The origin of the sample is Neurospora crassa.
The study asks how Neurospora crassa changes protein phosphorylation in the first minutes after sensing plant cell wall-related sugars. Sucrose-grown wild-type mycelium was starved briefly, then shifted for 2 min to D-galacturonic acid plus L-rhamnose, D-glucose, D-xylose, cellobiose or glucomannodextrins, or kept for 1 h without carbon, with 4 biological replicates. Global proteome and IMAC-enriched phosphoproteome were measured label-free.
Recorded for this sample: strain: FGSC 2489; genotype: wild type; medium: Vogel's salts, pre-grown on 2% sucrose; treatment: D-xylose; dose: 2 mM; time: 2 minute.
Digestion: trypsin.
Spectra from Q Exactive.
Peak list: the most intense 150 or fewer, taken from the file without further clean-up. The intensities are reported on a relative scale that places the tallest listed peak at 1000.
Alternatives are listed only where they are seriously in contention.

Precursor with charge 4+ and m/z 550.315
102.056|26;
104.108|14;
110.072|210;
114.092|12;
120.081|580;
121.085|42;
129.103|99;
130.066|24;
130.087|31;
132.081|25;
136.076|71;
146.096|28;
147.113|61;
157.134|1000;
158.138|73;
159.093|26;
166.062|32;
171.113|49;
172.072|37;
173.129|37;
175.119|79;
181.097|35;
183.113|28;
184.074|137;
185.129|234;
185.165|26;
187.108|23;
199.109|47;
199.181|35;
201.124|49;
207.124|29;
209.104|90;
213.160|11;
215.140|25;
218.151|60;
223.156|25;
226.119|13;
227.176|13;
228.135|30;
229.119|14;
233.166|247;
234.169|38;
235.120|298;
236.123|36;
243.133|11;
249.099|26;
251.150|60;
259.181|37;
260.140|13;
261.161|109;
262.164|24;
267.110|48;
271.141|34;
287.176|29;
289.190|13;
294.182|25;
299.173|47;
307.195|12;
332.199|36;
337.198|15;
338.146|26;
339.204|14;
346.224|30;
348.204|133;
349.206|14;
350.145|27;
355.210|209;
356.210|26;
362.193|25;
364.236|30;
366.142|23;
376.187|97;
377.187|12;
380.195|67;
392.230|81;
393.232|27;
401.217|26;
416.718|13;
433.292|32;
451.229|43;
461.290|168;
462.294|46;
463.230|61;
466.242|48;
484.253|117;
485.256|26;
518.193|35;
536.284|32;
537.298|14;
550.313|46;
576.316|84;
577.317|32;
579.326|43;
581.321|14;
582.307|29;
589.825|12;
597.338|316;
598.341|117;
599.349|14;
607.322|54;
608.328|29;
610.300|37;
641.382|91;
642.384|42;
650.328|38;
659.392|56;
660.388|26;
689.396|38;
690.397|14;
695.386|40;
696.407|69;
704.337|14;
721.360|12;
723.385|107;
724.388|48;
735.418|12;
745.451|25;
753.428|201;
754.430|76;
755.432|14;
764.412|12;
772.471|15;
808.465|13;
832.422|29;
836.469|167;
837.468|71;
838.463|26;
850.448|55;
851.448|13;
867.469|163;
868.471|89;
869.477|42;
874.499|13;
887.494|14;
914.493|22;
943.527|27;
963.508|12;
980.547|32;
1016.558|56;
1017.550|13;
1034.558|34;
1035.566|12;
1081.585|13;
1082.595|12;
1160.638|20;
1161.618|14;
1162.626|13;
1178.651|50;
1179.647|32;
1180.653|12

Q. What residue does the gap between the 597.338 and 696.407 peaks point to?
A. Gap 99.069: valine (V), residue mass 99.068.

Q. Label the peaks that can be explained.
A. 147.113 [y1], 218.151 [y2], 355.210 [y3], 484.253 [y4], 597.338 [y5], 299.173 [y5++], 696.407 [y6], 753.428 [y7], 867.469 [y8], 980.547 [y9], 1178.651 [y11], 589.825 [y11++], 185.129 [b2], 332.199 [b3], 129.103 [y1-H2O], 130.087 [y1-NH3], 201.124 [y2-NH3], 337.198 [y3-H2O], 466.242 [y4-H2O], 579.326 [y5-H2O], 735.418 [y7-H2O], 850.448 [y8-NH3], 1160.638 [y11-H2O], 1161.618 [y11-NH3], 581.321 [y11-NH3++], 157.134 [a2], 550.313 [precursor++++], 171.113 [internal PT-CO], 172.072 [internal NG], 181.097 [internal PT-H2O], 185.165 [internal VL-CO], 199.109 [internal PT], 199.181 [internal LL-CO], 207.124 [internal PH-CO], 209.104 [internal HA], 213.160 [internal VL], 215.140 [internal TL], 223.156 [internal HL-CO], 227.176 [internal LL], 228.135 [internal LN], 229.119 [internal LD], 233.166 [internal IF-CO], 235.120 [internal PH], 243.133 [internal LE], 249.099 [internal EH-H2O], 251.150 [internal HL], 261.161 [internal IF], 267.110 [internal EH], 271.141 [internal NGV], 338.146 [internal EHA], 348.204 [internal PHL], 350.145 [internal DPH], 364.236 [internal HLL], 376.187 [internal FLD], 380.195 [internal LEH], 451.229 [internal LEHA], 461.290 [internal PHLL], 463.230 [internal LDPH], 659.392 [internal PHLLPT], 102.056 [imm E], 110.072 [imm H], 120.081 [imm F], 121.085 [imm F 13C], 158.138 [a2 13C], 234.169 [internal IF-CO 13C], 236.123 [internal PH 13C], 262.164 [internal IF 13C], 349.206 [internal PHL 13C], 356.210 [y3 13C], 377.187 [internal FLD 13C], 462.294 [internal PHLL 13C], 485.256 [y4 13C], 598.341 [y5 13C], 599.349 [y5 13C2], 754.430 [y7 13C], 755.432 [y7 13C2], 851.448 [y8-NH3 13C], 868.471 [y8 13C], 869.477 [y8 13C2], 1162.626 [y11-NH3 13C], 1179.647 [y11 13C], 1180.653 [y11 13C2]

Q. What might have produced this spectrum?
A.
- AIFLDPHLLPTLNGVLEHAK - 99%

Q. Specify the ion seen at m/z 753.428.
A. m/z 753.428 is y7: the last 7 residues (GVLEHAK), charge 1+.